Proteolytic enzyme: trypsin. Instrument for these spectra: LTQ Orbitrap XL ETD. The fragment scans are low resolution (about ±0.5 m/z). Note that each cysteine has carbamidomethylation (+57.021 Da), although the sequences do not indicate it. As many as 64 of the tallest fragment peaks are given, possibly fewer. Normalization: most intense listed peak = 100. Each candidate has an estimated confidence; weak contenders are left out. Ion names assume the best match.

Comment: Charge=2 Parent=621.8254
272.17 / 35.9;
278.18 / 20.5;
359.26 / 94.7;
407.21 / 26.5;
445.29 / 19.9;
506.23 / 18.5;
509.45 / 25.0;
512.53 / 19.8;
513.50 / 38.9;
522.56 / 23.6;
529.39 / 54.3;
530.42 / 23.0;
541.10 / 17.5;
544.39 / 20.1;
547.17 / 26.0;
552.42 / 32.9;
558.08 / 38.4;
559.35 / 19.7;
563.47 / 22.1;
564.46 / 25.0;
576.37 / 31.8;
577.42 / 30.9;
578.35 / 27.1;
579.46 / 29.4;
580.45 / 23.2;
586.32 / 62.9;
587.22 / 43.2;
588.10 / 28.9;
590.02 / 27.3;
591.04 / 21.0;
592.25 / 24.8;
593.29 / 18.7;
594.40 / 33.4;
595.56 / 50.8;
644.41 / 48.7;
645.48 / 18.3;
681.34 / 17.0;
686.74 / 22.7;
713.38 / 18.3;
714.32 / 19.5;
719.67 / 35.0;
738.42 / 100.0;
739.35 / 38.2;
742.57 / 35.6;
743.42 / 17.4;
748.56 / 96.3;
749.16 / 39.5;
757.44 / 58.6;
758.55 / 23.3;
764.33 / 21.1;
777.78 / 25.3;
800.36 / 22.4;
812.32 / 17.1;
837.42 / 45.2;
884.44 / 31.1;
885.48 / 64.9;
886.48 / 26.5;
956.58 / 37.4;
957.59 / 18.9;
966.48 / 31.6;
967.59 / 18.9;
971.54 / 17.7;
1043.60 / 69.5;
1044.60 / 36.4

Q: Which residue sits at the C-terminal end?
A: Arginine [R].

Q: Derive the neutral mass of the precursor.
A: 1241.636 Da; that is (m/z − 1.00728) times 2.

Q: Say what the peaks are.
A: 272.17: y2, 359.26: y3, 522.56: y10(2+), 529.39: y5, 530.42: y5 13C, 586.32: y11(2+), 644.41: y6, 645.48: y6 13C, 714.32: b7, 757.44: y7, 758.55: y7 13C, 884.44: b9, 885.48: y8, 886.48: y8 13C, 956.58: y9, 957.59: y9 13C, 971.54: b10, 1043.60: y10, 1044.60: y10 13C

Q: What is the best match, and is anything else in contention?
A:
  AQSAQLDGLSPR [99%]

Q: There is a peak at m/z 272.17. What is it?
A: For m/z 272.17, the assignment is y2: the last 2 residues (PR), charge 1+.

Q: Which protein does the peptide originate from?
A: Heat shock protein (TCDM_03754, V5B2T8), residues 33 to 44.